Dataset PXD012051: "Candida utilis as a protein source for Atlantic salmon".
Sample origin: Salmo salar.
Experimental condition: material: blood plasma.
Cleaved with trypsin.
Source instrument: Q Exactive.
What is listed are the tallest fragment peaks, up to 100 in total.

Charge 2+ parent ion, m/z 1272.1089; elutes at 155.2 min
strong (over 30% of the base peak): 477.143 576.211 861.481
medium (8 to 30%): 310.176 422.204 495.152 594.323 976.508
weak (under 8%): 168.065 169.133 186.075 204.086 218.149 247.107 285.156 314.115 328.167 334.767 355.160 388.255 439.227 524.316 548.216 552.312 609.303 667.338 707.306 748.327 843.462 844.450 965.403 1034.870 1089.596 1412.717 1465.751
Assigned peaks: y2 310.176; y5 594.323; y8 861.481; y9 976.508; y10 1089.596; b4 495.152; b6 707.306; b9 965.403; y8-NH3 844.450; y12-NH3^2 667.338; b4-H2O 477.143; b5-H2O 576.211; int IGN 285.156; int PGIGN 439.227; int PGIGNI 552.312
Top hit: C(+39.99)SYTVIGNSLDNFIDPGIGNIYK
How sure: less likely
Measured neutral mass: 2542.203 Da